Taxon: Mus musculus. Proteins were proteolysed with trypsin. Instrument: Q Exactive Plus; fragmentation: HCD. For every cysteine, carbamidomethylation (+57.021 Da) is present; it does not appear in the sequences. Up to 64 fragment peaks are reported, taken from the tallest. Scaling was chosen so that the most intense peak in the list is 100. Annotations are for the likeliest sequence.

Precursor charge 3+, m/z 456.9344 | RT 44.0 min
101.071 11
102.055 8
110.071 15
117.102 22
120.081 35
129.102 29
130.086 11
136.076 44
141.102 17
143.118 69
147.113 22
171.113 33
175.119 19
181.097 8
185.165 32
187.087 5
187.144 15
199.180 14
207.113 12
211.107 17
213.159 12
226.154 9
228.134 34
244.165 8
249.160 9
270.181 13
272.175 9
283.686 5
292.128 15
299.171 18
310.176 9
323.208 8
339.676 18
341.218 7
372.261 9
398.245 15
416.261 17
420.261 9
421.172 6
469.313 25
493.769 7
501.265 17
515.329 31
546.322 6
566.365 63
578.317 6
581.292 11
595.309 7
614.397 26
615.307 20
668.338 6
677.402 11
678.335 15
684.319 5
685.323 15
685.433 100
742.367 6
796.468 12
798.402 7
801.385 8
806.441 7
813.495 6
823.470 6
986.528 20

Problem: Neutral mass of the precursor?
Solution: 1367.781 Da = 3 × (m/z − 1.00728).

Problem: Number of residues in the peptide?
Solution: The peptide is 12 residues long.

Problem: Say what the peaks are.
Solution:
147.113,y1
372.261,y3
469.313,y4
566.365,y5
283.686,y5²⁺
823.470,y7
986.528,y8
493.769,y8²⁺
171.113,b2
270.181,b3
546.322,b5
129.102,y1-H2O
130.086,y1-NH3
677.402,y6-H2O
806.441,y7-NH3
143.118,a2
323.208,int. PPK
420.261,int. PPPK
421.172,int. YQE
101.071,Q immonium
102.055,E immonium
136.076,Y immonium

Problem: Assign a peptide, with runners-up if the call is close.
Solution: AVVIYQEPPPKK
Est. probability: 98%
Looks chimeric with: VQAVVAVAR (2+), giving y1 175.119, b2 228.134, b3 299.171, y4 416.261, y5 515.329, y6 614.397, y7 685.433, y8 813.495